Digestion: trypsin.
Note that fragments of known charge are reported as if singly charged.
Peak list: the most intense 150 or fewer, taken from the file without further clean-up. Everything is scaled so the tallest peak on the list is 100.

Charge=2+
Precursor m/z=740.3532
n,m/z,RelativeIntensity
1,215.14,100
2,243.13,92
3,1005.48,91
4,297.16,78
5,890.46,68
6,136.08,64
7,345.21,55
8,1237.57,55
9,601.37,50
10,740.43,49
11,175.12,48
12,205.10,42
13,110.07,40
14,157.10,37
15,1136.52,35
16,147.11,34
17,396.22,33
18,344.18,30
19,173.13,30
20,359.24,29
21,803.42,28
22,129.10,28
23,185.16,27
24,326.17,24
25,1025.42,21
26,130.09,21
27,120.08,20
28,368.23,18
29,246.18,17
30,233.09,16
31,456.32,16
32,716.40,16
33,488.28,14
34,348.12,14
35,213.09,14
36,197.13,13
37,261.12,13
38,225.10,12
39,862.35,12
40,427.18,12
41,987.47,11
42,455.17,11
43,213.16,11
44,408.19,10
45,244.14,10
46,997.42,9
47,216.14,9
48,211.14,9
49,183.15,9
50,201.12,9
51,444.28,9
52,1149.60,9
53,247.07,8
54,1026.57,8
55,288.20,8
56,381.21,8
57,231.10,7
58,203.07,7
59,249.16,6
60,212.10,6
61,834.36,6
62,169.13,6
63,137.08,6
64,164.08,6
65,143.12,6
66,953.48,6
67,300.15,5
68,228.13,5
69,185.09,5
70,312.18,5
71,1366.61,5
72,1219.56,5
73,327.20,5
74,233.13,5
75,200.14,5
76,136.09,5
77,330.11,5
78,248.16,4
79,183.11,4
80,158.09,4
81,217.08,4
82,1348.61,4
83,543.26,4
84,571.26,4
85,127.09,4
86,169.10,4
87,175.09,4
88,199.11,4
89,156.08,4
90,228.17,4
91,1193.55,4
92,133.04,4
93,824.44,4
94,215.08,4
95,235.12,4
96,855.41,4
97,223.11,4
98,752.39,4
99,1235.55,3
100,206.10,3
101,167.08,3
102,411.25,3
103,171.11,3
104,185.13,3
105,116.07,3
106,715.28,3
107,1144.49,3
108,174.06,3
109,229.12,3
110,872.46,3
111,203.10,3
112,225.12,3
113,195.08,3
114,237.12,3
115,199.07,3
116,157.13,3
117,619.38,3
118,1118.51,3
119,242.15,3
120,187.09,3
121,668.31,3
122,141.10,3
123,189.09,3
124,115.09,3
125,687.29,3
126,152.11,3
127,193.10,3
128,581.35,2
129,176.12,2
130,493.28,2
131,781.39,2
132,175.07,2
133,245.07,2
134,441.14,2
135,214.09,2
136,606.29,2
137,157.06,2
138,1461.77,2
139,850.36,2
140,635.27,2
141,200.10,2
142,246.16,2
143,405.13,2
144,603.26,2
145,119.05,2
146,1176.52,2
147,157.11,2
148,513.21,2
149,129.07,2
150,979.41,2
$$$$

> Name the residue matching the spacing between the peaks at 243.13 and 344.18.
The separation is 101.05, consistent with threonine (T) at residue mass 101.05.

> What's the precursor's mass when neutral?
1478.692 Da, the result of (m/z minus 1.00728) times 2.

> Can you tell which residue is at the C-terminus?
Arginine, written R.

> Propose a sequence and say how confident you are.
LETMDSSDLEAIR (very high, 99%)

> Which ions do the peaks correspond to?
175.12 y1; 288.20 y2; 359.24 y3; 488.28 y4; 601.37 y5; 716.40 y6; 803.42 y7; 890.46 y8; 1005.48 y9; 1136.52 y10; 1237.57 y11; 1366.61 y12; 243.13 b2; 344.18 b3; 157.11 y1-H2O; 158.09 y1-NH3; 987.47 y9-H2O; 1118.51 y10-H2O; 1219.56 y11-H2O; 1348.61 y12-H2O; 225.12 b2-H2O; 326.17 b3-H2O; 215.14 a2; 157.06 internal SS-H2O; 157.13 internal AI-CO; 175.07 internal SS; 185.13 internal AI; 201.12 internal DL-CO; 203.07 internal DS; 203.10 internal ET-CO; 205.10 internal TM-CO; 213.09 internal ET-H2O; 215.08 internal TM-H2O; 229.12 internal DL; 231.10 internal ET; 233.09 internal TM; 247.07 internal MD; 330.11 internal TMD-H2O; 348.12 internal TMD; 405.13 internal DSSD; 176.12 y1 isotope; 206.10 internal TM-CO isotope; 214.09 internal ET-H2O isotope; 216.14 a2 isotope; 244.14 b2 isotope

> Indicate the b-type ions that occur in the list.
b2 and b3.

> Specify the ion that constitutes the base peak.
That's a2 at m/z 215.14, in other words the first 2 residues (LE), charge 1+, minus CO.

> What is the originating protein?
Thioredoxin domain-containing protein 9 (LOC118281199, A0A2H1WGX7, Spodoptera frugiperda), residues 23 to 35.